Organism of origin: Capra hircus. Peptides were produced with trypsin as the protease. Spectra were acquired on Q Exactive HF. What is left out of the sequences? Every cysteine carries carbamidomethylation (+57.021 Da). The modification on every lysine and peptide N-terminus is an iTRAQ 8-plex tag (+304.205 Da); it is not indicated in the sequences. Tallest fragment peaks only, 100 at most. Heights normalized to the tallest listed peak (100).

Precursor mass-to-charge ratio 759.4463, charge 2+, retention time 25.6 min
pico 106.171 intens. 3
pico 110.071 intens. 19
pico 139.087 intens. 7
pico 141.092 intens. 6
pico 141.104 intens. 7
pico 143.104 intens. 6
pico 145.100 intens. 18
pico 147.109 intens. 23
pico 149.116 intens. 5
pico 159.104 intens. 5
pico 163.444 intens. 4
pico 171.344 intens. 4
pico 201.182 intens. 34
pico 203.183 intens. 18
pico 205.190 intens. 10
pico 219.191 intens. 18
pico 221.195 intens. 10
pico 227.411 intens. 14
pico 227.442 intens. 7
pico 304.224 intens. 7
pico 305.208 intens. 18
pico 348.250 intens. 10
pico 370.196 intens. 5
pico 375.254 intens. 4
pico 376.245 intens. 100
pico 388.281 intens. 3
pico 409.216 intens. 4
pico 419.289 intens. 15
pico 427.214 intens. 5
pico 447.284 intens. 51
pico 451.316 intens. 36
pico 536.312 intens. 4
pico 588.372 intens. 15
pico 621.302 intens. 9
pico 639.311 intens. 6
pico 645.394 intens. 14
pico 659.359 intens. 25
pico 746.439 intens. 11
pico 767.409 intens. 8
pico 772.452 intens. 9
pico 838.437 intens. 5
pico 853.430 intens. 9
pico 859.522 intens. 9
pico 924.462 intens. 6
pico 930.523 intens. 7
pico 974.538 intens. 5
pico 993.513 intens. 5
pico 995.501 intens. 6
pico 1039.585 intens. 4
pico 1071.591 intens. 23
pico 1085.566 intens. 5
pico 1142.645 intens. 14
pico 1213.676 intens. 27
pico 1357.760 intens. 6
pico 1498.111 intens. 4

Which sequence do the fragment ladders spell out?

The precursor m/z of 759.4463 at charge 2+ translates to a neutral mass of 1516.878 Da.

Start at 19.018 (water plus a proton) and follow the y series from the C-terminus:
y1 451.316: +432.298 = K(+304.21)
y2 588.372: +137.056 = H
y3 645.394: +57.022 = G
y4 746.439: +101.045 = T
y5 859.522: +113.083 = L/I
y6 974.538: +115.016 = D
y7 1071.591: +97.053 = P
y8 1142.645: +71.054 = A
From the final y ion to the full peptide (MH+): 375.24 = A with the terminal +304.21

b series | from N-terminus | start H+ (1.007):
b1 376.245: +375.238 = A with the terminal +304.21
b2 447.284: +71.039 = A
b4 659.359: +212.075 = possibly D + P (order not shown)
b5 772.452: +113.093 = L/I
b7 930.523: +158.071 = possibly A + S, or G + T (order not shown)
From the last b ion to the whole peptide (MH+, less water): 569.35 = possibly H + K(+304.21) (order not shown)

It matches AAPDITGHK, which is 1516.882 Da by calculation. Caveat: nothing in these steps tells L from I.

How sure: secure, 99%
Ions assigned:
110.071: imm. H
305.208: cleaved tag
348.250: a1
376.245: b1
409.216: ITGH internal
419.289: a2
427.214: PDIT internal
447.284: b2
451.316: y1
536.312: y7^2
588.372: y2
645.394: y3
659.359: b4
746.439: y4
772.452: b5
859.522: y5
930.523: b7
974.538: y6
1071.591: y7
1142.645: y8